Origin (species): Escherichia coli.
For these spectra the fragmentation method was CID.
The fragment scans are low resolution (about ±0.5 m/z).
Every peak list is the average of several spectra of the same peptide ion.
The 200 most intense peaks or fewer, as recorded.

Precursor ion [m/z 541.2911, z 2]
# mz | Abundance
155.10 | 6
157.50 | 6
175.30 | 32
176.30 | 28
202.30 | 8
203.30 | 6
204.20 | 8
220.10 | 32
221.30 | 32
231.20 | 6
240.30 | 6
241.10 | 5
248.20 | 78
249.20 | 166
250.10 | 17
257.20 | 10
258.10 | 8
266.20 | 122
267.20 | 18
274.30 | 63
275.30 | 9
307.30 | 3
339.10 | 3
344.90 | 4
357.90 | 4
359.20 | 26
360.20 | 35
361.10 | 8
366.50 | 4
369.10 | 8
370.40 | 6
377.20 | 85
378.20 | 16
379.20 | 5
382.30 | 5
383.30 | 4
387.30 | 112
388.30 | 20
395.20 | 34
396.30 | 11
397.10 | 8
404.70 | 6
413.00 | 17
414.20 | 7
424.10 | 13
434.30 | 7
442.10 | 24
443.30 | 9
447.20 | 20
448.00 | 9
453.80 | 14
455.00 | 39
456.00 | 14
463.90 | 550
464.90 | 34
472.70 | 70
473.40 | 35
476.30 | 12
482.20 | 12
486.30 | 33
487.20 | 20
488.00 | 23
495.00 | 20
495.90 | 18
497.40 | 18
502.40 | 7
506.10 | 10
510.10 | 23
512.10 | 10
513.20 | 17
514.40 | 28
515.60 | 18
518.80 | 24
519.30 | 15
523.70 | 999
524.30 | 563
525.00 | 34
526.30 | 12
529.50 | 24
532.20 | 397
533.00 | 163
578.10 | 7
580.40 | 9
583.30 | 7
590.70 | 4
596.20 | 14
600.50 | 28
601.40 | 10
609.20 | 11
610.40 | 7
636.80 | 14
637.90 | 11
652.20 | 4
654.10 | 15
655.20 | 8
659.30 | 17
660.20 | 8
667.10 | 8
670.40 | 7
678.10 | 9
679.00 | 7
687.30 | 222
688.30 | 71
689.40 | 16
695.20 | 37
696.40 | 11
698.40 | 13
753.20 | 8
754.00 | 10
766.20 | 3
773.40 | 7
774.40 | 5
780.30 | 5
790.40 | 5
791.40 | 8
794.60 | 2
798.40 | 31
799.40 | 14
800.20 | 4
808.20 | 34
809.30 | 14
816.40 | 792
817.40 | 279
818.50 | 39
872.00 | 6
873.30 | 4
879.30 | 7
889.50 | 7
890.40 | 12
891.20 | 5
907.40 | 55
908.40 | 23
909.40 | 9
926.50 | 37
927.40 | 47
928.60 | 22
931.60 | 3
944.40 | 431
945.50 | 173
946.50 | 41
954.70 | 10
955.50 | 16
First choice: HQESNVIVR
Conf.: near certain
Alternative assignments: none in contention
Modified residues: none | Theoretical neutral mass: 1080.5676 Da | Cleavages seen: 7 of 8 | Source protein: Ribonuclease E (rne, P21513) | Protein's organism: Escherichia coli | Order not shown by the fragments: S4-N5
Fragment assignments: 816.40 y7, 944.40 y8, 532.20 p-H2O++, 817.40 y7 isotope, 687.30 y6, 945.50 y8 isotope, 249.20 b2-NH3, 266.20 b2, 387.30 y3, 377.20 b3-H2O, 248.20 b2-H2O, 688.30 y6 isotope, 472.70 y8++, 274.30 y2, 907.40 b8, 927.40 y8-NH3, 926.50 y8-H2O, 695.20 b6, 395.20 b3, 808.20 b7, 486.30 y4, 798.40 y7-H2O, 908.40 b8 isotope, 928.60 y8-NH3 isotope, 388.30 y3 isotope, 378.20 b3-H2O isotope, 809.30 b7 isotope, 799.40 y7-H2O isotope, 396.30 b3 isotope